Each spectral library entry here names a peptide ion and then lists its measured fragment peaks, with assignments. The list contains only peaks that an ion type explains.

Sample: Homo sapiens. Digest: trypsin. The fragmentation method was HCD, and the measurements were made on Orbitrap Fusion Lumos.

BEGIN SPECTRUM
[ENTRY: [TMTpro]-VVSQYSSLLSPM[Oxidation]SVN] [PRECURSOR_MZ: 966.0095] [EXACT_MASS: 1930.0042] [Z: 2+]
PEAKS
136.076[20] [immonium Y] 245.095[72] [internal PM[Oxidation]] 305.214[12] [whole tag] 314.117[57] [internal SPM[Oxidation]-H2O] 332.128[46] [internal SPM[Oxidation]] 376.288[12] [a1]
404.283[47] [b1] 419.160[11] [internal SPM[Oxidation]S] 431.196[35] [internal PM[Oxidation]SV] 499.251[31] [y5-CH4SO] 503.352[56] [b2] 546.223[16] [y5-NH3]
563.250[87] [y5] 590.384[22] [b3] 650.281[17] [y6] 690.448[8] [a4] 700.432[14] [b4-H2O] 718.443[79] [b4]
853.510[9] [a5] 881.505[52] [b5] 950.529[10] [b6-H2O] 968.537[42] [b6] 1027.575[9] [a7] 1037.559[71] [b7-H2O]
1055.569[74] [b7] 1140.658[23] [a8] 1150.642[66] [b8-H2O] 1168.653[92] [b8] 1253.743[10] [a9] 1281.738[100] [b9]
1340.776[12] [a10] 1350.759[28] [b10-H2O] 1368.768[66] [b10]
END SPECTRUM
Match confidence: 0.95

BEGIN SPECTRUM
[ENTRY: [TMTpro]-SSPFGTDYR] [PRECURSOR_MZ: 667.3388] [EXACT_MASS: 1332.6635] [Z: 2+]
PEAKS
136.076[5] [immonium Y] 158.092[3] [y1-NH3] 175.119[10] [y1] 305.214[3] [whole tag] 321.156[6] [y2-NH3] 338.182[100] [y2]
392.247[6] [b1] 436.183[2] [y3-NH3] 451.284[2] [a2] 461.269[2] [b2-H2O] 479.278[10] [b2] 518.224[3] [internal PFGTD]
576.332[3] [b3] 658.333[2] [parent-H2O(2+)] 695.405[2] [a4] 723.399[6] [b4] 780.420[3] [b5] 838.371[2] [y7-NH3]
855.397[7] [y7] 881.467[3] [b6] 942.429[4] [y8] 996.494[31] [b7]
END SPECTRUM
Match confidence: 0.99

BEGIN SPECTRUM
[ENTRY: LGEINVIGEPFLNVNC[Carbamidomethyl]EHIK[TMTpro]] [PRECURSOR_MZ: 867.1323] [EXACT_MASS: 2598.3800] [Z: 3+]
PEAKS
110.071[19] [immonium H] 120.081[15] [immonium F] 171.113[15] [b2] 300.155[52] [b3] 305.214[13] [whole tag] 327.203[16] [internal INV]
358.212[11] [internal PFL] 413.240[10] [b4] 414.198[10] [internal GEIN] 451.320[100] [y1] 472.255[10] [internal PFLN] 510.256[14] [b5-NH3]
564.404[34] [y2] 626.350[16] [b6] 659.349[17] [y8(2+)] 701.463[30] [y3] 829.438[10] [y11-NH3(2+)] 830.506[10] [y4]
837.951[41] [y11(2+)] 838.453[68] [y11(2+) isotope] 930.982[17] [y13(2+)] 931.485[28] [y13(2+) isotope] 987.525[12] [y14(2+)] 988.025[16] [y14(2+) isotope]
990.535[17] [y5] 1104.577[39] [y6] 1203.647[11] [y7] 1204.649[14] [y7 isotope] 1317.688[27] [y8] 1674.895[10] [y11]
END SPECTRUM
Match confidence: 0.99